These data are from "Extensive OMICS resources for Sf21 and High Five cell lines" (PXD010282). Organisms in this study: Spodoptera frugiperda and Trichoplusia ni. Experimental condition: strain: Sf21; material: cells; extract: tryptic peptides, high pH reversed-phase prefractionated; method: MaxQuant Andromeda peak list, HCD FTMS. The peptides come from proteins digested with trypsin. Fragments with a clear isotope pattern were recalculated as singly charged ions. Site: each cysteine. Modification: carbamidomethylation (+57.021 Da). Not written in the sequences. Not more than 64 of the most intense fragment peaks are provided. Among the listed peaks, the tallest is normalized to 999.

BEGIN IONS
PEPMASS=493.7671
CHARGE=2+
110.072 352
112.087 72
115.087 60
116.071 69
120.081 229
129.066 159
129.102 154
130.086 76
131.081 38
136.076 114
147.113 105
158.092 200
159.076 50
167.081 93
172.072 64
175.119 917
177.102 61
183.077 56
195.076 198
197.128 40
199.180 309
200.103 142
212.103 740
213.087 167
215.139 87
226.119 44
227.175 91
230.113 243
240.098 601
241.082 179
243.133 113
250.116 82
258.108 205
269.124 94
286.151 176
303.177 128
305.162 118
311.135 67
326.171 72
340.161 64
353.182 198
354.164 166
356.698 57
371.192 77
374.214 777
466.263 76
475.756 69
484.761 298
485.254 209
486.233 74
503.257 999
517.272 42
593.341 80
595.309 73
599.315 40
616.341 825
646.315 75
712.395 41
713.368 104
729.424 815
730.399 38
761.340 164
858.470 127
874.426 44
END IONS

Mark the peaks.
112.087 immonium R-NH3, 158.092 y_1-NH3, 175.119 y_1, 199.180 int(LL-CO), 200.103 int(AQ), 215.139 int(EL-CO), 227.175 int(LL), 230.113 a_2, 240.098 b_2-H2O, 241.082 b_2-NH3, 243.133 int(EL), 258.108 b_2, 286.151 y_2-NH3, 303.177 y_2, 353.182 b_3-H2O, 354.164 b_3-NH3, 371.192 b_3, 374.214 y_3, 466.263 b_4-H2O, 484.761 parent-H2O++, 485.254 parent-NH3++, 486.233 y_4-NH3, 503.257 y_4, 595.309 b_5-H2O, 599.315 y_5-NH3, 616.341 y_5, 712.395 y_6-NH3, 729.424 y_6, 858.470 y_7

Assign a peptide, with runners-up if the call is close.
QELLEAQR
Match probability: 99%
Also possible: nothing close

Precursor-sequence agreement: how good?
Calculated m/z 493.7669 implies an error of +0.4 ppm.